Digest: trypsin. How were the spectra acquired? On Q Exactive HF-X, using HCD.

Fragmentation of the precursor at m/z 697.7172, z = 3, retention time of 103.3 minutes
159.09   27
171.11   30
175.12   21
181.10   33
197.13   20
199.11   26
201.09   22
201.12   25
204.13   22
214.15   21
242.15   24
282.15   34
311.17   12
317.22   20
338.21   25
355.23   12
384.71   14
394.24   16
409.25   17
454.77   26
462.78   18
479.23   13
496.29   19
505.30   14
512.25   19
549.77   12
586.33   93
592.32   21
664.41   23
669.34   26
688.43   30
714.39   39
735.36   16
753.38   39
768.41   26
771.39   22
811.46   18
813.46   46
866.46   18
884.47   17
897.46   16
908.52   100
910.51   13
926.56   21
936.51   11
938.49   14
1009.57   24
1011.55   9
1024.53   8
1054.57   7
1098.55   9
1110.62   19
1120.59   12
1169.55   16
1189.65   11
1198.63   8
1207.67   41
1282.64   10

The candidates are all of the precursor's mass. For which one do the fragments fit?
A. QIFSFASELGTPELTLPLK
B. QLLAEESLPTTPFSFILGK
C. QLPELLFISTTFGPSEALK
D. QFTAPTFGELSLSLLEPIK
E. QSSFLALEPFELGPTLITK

Answer: B
Matches (b and y ions) = 1 for A, 14 for B, 1 for C, 1 for D and 1 for E.

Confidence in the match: very strong
Assignments: y2 (204.13); y3 (317.22); y6 (664.41); y7 (811.46); y8 (908.52); y8++ (454.77); y9 (1009.57); y9++ (505.30); y10 (1110.62); y11 (1207.67); b2 (242.15); b3 (355.23); b7 (771.39); b8 (884.47); y9-H2O++ (496.29); y11-H2O (1189.65); b3-NH3 (338.21); b4-NH3 (409.25); b7-H2O (753.38); b8-H2O (866.46); a2 (214.15); internal-LG (171.11); internal-PT-H2O (181.10); internal-PT (199.11); internal-AE (201.09); internal-SL (201.12); internal-PFSF (479.23); internal-PFSFI (592.32)